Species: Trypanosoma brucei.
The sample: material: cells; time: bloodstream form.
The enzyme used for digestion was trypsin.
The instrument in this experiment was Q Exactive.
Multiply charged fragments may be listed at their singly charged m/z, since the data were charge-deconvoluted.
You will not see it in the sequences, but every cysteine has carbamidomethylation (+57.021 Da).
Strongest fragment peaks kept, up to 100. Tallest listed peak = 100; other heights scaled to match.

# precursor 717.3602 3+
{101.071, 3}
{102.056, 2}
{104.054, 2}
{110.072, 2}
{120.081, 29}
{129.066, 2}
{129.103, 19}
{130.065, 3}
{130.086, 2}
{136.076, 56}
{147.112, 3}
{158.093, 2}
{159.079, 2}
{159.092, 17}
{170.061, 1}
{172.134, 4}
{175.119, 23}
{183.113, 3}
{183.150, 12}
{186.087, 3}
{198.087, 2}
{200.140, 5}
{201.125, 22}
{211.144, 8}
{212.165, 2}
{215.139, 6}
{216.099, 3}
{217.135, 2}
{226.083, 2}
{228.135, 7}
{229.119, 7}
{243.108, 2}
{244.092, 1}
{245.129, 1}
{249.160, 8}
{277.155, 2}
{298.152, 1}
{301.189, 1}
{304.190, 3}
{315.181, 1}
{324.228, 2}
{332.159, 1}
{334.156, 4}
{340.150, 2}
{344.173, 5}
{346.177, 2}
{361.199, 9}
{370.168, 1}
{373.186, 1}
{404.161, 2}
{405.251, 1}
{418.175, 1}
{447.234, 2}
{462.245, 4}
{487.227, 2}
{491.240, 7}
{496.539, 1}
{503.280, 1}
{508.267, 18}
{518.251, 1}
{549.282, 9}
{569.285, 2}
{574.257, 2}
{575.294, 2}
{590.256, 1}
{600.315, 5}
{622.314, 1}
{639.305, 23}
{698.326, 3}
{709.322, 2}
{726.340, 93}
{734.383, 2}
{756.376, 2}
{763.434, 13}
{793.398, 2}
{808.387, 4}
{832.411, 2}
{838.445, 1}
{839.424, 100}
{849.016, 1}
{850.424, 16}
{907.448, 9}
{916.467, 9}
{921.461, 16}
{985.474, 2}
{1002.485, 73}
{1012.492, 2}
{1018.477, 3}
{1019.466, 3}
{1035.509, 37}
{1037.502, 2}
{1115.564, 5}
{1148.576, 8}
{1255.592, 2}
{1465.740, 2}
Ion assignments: 175.12 = y_1, 361.20 = y_2, 508.27 = y_3, 639.31 = y_4, 726.34 = y_5, 839.42 = y_6, 1002.49 = y_7, 1115.56 = y_8, 315.18 = b_2, 158.09 = b_2^2, 462.25 = b_3, 549.28 = b_4, 793.40 = b_6, 850.42 = b_7, 921.46 = b_8, 1035.51 = b_9, 518.25 = b_9^2, 1148.58 = b_10, 756.38 = b_13^2, 344.17 = y_2-NH3, 491.24 = y_3-NH3, 709.32 = y_5-NH3, 985.47 = y_7-NH3, 298.15 = b_2-NH3, 832.41 = b_7-H2O, 1018.48 = b_9-NH3, 101.07 = internal-GA-CO, 129.07 = internal-GA, 183.11 = internal-LS-H2O, 186.09 = internal-AN, 200.14 = internal-NL-CO, 201.13 = internal-LS, 217.14 = internal-PF-CO, 228.14 = internal-NL, 243.11 = internal-GAN, 245.13 = internal-PF, 249.16 = internal-LY-CO, 277.16 = internal-LY, 332.16 = internal-FSP, 334.16 = internal-WF, 373.19 = internal-PFGA, 487.23 = internal-PFGAN, 600.32 = internal-PFGANL, 104.05 = Imm-M, 120.08 = Imm-F, 136.08 = Imm-Y, 159.09 = Imm-W
Match: KWFSPFGANLYLSMFWR
Assignment confidence: secure
Other possibilities: none found
Mods: none; Theoretical neutral mass: 2149.0608 Da; Bond coverage: 14 of 16; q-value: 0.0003; Source protein: Bifunctional ligase/repressor BirA (birA, P06709); Protein positions: 122-138; Neutral mass: 2149.059 Da